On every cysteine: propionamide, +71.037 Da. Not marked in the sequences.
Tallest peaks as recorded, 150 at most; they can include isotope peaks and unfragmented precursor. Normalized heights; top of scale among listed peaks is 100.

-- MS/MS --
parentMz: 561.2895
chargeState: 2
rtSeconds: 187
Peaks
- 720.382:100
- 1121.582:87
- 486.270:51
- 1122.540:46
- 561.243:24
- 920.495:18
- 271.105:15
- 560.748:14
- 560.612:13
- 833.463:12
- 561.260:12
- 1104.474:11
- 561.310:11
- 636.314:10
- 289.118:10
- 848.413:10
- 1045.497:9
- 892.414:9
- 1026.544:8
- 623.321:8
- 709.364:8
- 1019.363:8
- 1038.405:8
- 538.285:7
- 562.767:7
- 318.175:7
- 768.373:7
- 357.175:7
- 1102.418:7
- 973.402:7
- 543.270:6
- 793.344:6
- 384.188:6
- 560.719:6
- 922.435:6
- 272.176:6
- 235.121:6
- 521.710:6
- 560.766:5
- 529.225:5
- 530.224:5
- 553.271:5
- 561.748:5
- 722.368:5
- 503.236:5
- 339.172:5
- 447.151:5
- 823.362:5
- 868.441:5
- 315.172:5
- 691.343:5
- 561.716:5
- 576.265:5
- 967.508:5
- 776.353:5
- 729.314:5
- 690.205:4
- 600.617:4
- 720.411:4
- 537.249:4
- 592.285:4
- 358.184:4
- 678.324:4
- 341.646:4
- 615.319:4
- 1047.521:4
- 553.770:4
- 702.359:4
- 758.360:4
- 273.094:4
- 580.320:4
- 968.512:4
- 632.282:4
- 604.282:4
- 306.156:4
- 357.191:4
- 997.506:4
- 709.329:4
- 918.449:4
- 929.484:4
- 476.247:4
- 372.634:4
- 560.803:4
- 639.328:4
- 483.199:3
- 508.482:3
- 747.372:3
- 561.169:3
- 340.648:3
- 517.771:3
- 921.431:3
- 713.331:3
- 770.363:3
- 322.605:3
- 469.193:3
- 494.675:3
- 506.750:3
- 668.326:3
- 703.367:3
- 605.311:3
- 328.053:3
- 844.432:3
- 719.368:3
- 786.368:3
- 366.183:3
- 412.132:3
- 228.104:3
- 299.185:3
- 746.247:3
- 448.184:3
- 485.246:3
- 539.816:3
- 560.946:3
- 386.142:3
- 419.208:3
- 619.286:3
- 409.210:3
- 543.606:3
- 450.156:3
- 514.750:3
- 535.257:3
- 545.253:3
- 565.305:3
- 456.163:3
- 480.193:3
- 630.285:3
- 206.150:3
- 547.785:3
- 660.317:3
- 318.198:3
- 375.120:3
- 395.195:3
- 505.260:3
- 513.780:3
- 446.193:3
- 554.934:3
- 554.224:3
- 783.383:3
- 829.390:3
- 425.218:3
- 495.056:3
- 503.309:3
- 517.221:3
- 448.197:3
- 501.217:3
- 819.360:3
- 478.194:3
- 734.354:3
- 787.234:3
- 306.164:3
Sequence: SNSLPHPAGGGK
Confidence: high
Could also be: nothing close
Formula: C47H76N16O16 | Theoretical neutral mass: 1120.5625 Da | From protein: Dystrophia myotonica WD repeat-containing protein (DMWD, Q09019) | Neutral mass: 1120.564 Da | Stretches of unproven order: P7-A8, G11-K12
Assigned peaks: 318.175 = y4 | 486.270 = y6 | 623.321 = y7 | 720.382 = y8 | 833.463 = y9 | 920.495 = y10 | 517.771 = y11^2 | 289.118 = b3 | 636.314 = b6 | 918.449 = b10 | 235.121 = y6-NH3^2 | 271.105 = b3-H2O | 384.188 = b4-H2O | 619.286 = b6-NH3 | 358.184 = b7-H2O^2 | 306.156 = internal-HPA

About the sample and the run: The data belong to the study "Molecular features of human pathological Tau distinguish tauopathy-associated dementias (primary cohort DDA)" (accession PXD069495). Sample species: Homo sapiens. Sample details: material: cerebral cortex; clinical group: chronic traumatic encephalopathy; extract: sarkosyl-insoluble fraction. Peptides were produced with trypsin as the protease. These spectra were measured on timsTOF Pro.